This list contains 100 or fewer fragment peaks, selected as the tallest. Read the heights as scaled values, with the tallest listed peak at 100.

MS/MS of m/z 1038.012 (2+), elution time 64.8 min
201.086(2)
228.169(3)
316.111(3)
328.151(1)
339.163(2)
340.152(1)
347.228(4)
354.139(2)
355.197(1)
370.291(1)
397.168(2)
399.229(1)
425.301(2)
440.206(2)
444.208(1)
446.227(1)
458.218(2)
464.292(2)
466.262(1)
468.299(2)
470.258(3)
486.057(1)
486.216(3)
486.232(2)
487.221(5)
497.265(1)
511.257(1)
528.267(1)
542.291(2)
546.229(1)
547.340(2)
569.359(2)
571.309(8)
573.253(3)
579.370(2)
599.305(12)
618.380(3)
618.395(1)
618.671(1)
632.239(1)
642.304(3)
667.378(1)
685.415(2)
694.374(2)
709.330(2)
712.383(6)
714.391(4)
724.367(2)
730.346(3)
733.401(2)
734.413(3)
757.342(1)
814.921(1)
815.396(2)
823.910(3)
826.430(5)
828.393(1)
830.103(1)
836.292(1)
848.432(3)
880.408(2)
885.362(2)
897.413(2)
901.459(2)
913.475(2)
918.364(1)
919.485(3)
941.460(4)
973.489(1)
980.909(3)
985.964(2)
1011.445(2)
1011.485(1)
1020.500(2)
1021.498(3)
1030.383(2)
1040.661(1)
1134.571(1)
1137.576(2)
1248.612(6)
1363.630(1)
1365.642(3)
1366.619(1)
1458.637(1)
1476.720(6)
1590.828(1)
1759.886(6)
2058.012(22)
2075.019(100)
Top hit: AEDLGILDNNTADDAVTTVK [99%]
Modified residues: none
Calculated monoisotopic mass: 2074.0066 Da
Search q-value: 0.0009
Source protein: TonB-dependent receptor (BKM63_07250, A0A1J7BVF0)
Taxon: Flavobacterium johnsoniae
Observed mass: 2074.009 Da
Order taken from the database: A1-E2, N10-T11, V16-T17, T18-K20
Assignments:
347.228 y3
547.340 y5
618.380 y6
733.401 y7
848.432 y8
919.485 y9
1134.571 y11
1248.612 y12
1363.630 y13
1476.720 y14
823.910 y16(2+)
1759.886 y17
201.086 b2
316.111 b3
486.216 b5
599.305 b6
712.383 b7
941.460 b9
228.169 y2-H2O
901.459 y9-H2O
730.346 y14-NH3(2+)
814.921 y16-H2O(2+)
815.396 y16-NH3(2+)
694.374 b7-H2O
571.309 a6
2075.019 p

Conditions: Organism of origin: Flavobacterium johnsoniae. Sample conditions: medium: CYE medium. The peptides result from digestion with trypsin. The mass spectrometer was timsTOF Pro.